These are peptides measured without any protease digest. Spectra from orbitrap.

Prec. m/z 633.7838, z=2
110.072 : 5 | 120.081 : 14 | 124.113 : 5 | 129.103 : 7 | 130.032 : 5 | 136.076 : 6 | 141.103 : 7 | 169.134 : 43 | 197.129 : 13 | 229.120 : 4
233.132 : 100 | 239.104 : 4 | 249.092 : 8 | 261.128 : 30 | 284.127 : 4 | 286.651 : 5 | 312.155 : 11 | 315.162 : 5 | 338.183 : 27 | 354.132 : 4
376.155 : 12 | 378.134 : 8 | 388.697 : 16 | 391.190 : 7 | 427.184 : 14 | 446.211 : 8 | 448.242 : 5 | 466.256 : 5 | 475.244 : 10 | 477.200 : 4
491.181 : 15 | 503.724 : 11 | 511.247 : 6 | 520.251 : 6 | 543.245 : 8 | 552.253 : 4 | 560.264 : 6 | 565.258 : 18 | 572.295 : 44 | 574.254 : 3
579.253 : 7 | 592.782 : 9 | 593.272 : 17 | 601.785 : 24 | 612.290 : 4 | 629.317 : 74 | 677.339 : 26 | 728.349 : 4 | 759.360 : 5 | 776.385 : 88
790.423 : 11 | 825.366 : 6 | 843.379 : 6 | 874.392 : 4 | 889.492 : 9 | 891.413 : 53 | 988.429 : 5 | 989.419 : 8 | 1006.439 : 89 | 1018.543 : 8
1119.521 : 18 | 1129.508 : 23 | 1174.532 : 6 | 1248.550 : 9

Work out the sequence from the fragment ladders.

The precursor ion (m/z 633.7838, charge 2+) has a neutral mass of 1265.553 Da.

y ions, from the C-terminus, starting at water plus a proton (19.018):
y2 338.183: +319.165 = possibly R + Y (order not shown)
y3 475.244: +137.061 = H
y4 572.295: +97.051 = P
y5 629.317: +57.022 = G
y6 776.385: +147.068 = F
y7 891.413: +115.028 = D
y8 1006.439: +115.026 = D
y9 1119.521: +113.082 = L/I
From the final y ion to the whole peptide (MH+): 147.04 = M(+15.99)

b ladder, read from the N-terminal end, beginning with a proton (1.007):
b2 261.128: +260.121 = possibly L/I + M(+15.99), or P + Y (order not shown)
b3 376.155: +115.027 = D
b4 491.181: +115.026 = D

Reading, N- to C-terminus: M[Oxidation]LDDFGPH[319.165] (unresolved stretches are given as masses). Mass does not tell L from I, so L stands for either.

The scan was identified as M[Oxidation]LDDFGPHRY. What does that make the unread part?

319.165 = RY (calculated 319.164)
Peptide mass: 1265.550 Da (calculated).

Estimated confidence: 99%
Marked peaks:
y_2 +RY: 338.183
y_3 +H: 475.244
y_4 +P: 572.295
y_5 +G: 629.317
y_5++: 315.162
y_6 +F: 776.385
y_6++: 388.697
y_7 +D: 891.413
y_7++: 446.211
y_8 +D: 1006.439
y_8++: 503.724
y_9 +L: 1119.521
y_9++: 560.264
b_2 +M[Oxidation]L: 261.128
b_3 +D: 376.155
b_4 +D: 491.181
b_9++: 543.245
y_5-NH3: 612.290
y_6-NH3: 759.360
y_7-NH3: 874.392
y_8-H2O: 988.429
y_8-NH3: 989.419
b_2-CH4SO: 197.129
b_3-CH4SO: 312.155
b_4-CH4SO: 427.184
b_5-CH4SO: 574.254
a_2: 233.132
parent-CH4SO++: 601.785
internal LD: 229.120
internal GPHR: 448.242
imm. H: 110.072
imm. F: 120.081
imm. Y: 136.076